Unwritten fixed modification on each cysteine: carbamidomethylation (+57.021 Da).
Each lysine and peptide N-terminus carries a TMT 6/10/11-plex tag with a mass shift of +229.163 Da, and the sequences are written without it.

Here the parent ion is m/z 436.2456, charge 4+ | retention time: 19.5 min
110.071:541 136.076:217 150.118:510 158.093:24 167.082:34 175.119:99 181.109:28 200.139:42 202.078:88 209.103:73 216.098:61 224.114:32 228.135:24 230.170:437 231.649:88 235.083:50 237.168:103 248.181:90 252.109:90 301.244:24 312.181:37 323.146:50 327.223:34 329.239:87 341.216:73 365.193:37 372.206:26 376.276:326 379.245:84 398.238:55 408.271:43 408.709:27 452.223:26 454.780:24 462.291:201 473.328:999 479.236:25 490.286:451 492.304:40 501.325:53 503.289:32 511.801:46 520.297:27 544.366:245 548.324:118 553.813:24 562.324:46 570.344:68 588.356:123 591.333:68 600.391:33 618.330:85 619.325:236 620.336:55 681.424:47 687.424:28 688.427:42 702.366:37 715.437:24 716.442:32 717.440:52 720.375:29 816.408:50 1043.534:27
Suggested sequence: PYETNINHAPK
P(correct): 99%
Modifications: only the fixed ones | Theoretical neutral mass: 1740.9565 Da | Precursor error: -1.8 ppm | Explained intensity: 71% | Bond coverage: 10 of 10
Peak annotations: 110.071 = immonium H | 136.076 = immonium Y | 181.109 = internal HA-CO | 200.139 = internal NI-CO | 209.103 = internal HA | 216.098 = internal TN | 224.114 = internal NH-CO | 228.135 = internal NI | 230.170 = tag ion | 237.168 = y2^2 | 252.109 = internal NH | 323.146 = internal NHA | 327.223 = b1 | 341.216 = y4^2 | 365.193 = internal INH | 376.276 = y1 | 398.238 = y5^2 | 454.780 = y6^2 | 462.291 = a2 | 473.328 = y2 | 479.236 = internal NINH | 490.286 = b2 | 503.289 = y7-NH3^2 | 511.801 = y7^2 | 544.366 = y3 | 553.813 = y8-NH3^2 | 562.324 = y8^2 | 591.333 = a3 | 618.330 = y9-NH3^2 | 619.325 = b3 | 681.424 = y4 | 702.366 = b4-H2O | 720.375 = b4 | 816.408 = b5-H2O | 1043.534 = b7-H2O

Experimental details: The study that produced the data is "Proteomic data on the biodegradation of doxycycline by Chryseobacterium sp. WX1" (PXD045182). Organism(s): Chryseobacterium sp. P567. Sample details: strain: WX1; material: cells; time: 24 h; medium: doxycycline degradation medium. The sample was digested using trypsin. Instrument used: Orbitrap Exploris 480. Fragmentation used: HCD.